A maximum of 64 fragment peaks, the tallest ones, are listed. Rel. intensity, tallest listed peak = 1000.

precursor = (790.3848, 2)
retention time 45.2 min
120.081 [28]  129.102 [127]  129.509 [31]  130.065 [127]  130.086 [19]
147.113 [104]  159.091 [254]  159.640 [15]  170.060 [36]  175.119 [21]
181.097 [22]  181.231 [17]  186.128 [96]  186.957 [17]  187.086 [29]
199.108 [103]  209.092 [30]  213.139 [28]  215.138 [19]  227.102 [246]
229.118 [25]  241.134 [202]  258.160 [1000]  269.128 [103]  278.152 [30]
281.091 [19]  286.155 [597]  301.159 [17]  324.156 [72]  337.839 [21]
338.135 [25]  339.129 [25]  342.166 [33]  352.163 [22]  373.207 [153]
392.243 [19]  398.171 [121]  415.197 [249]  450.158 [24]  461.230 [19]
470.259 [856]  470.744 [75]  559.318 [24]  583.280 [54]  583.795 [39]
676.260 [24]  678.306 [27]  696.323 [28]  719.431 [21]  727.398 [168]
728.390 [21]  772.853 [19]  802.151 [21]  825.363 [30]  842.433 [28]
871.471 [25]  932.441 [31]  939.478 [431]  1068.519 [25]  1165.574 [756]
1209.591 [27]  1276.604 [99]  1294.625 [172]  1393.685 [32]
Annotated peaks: 129.10 y1-H2O; 130.09 y1-NH3; 147.11 y1; 159.09 immonium W; 199.11 internal EP-CO; 209.09 internal EP-H2O; 227.10 internal EP; 229.12 internal VE; 258.16 a2; 286.16 b2; 324.16 internal PEP; 373.21 y3; 415.20 b3; 470.26 y4; 727.40 y7; 842.43 y8; 939.48 y9; 1068.52 y10; 1165.57 y11; 1276.60 y12-H2O; 1294.63 y12; 1393.69 y13
Plausible peptides: {"WVEPEPDGSLPPEK": "very high, 99%"}
PTMs: none; Molecular formula: C72H106N16O24; Explained intensity: 77%; Backbone bonds with an ion: 10 of 13; Protein match: Cysteine desulfurase (Pden_3970, A1B942); Residues: 143-156; Taxon: Paracoccus denitrificans; Observed mass: 1578.755 Da; Residues whose order the peaks leave open: G8-L10, P12-E13

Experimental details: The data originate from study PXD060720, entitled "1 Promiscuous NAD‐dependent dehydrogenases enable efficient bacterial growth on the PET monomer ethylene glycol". This sample is of Paracoccus denitrificans SD1 origin. Experimental condition: material: cells. The peptides come from proteins digested with trypsin. Which instrument and fragmentation? Orbitrap Exploris 480 and HCD.